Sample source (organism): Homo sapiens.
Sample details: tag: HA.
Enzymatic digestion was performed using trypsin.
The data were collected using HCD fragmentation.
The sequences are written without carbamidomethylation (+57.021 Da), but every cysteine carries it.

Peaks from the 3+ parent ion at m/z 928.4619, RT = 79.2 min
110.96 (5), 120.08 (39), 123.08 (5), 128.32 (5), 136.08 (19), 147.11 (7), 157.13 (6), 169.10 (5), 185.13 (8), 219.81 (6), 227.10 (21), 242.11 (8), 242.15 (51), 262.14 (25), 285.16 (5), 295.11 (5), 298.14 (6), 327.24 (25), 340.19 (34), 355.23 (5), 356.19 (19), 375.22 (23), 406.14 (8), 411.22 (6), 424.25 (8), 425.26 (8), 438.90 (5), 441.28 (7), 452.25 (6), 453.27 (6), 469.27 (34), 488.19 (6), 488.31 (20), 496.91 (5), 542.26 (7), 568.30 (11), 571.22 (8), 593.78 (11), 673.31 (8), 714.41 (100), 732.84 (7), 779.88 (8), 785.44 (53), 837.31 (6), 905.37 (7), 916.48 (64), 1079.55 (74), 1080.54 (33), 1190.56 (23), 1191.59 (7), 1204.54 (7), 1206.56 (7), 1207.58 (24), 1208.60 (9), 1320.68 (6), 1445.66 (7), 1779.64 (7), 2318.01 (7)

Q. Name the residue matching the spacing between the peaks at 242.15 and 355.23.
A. A gap of 113.08 fits leucine or isoleucine (L/I), residue mass 113.08.

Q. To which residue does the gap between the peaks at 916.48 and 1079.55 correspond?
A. Taking the difference yields 163.07, in agreement with tyrosine (Y), residue mass 163.06.

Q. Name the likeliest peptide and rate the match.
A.
#1 LAGINPCTETFTGTLQYMAPEIIDK	firm, 99%

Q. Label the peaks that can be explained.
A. 714.41 [y6], 1079.55 [y9], 916.48 [y8], 785.44 [y7], 242.15 [b3], 120.08 [F immonium], 340.19 [PEI internal], 469.27 [b5], 262.14 [y2], 327.24 [a4], 1190.56 [y10-NH3], 375.22 [y3], 227.10 [PE internal], 488.31 [y4], 136.08 [Y immonium], 356.19 [AGIN internal], 568.30 [PEIID internal], 185.13 [b2], 1445.66 [b14-H2O], 1206.56 [y21-NH3²⁺], 147.11 [y1], 441.28 [a5], 411.22 [APEI internal], 298.14 [APE internal], 452.25 [b5-NH3], 1320.68 [y11], 157.13 [a2], 453.27 [PEII internal], 355.23 [b4], 285.16 [GIN internal], 169.10 [AP internal], 295.11 [YM internal]

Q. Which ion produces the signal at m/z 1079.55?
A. mz=1079.55; ion=y9; description=the last 9 residues (YMAPEIIDK), charge 1+